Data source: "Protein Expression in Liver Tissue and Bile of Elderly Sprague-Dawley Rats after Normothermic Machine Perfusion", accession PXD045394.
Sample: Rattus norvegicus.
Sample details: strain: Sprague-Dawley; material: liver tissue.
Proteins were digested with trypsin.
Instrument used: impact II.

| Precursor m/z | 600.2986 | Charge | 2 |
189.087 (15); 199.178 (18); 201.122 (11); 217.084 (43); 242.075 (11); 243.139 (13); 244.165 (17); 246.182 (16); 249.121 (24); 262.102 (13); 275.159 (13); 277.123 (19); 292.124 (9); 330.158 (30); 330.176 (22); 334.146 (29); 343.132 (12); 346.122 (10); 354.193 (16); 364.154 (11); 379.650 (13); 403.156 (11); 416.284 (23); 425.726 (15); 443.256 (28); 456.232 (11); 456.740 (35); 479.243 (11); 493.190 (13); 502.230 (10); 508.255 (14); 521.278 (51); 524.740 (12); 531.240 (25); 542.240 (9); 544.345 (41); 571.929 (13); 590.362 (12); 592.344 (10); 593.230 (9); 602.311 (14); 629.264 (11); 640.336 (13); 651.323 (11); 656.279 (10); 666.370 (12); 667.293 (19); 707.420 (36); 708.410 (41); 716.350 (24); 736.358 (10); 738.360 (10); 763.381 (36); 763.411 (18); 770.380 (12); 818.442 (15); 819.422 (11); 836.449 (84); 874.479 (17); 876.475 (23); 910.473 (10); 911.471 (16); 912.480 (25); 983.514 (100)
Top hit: DTFEYQGLVK
Chance of being right: 0.99
Other contenders: none close
Elemental formula: C55H82N12O18
Calculated mass: 1198.5870 Da
Precursor mass error: -3.6 ppm
Matched intensity: 31%
Bonds covered: 6 of 9
From protein: Centromere protein V (Cenpv, D4A9A3)
Protein positions: 113-122
Observed mass: 1198.583 Da
Order not shown by the fragments: D1-T2, G7-L8, V9-K10
Fragment ions: 189.087 a(2) | 217.084 b(2) | 246.182 y(2) | 364.154 b(3) | 416.284 y(4) | 493.190 b(4) | 544.345 y(5) | 707.420 y(6) | 818.442 y(7)-H2O | 819.422 y(7)-NH3 | 836.449 y(7) | 983.514 y(8)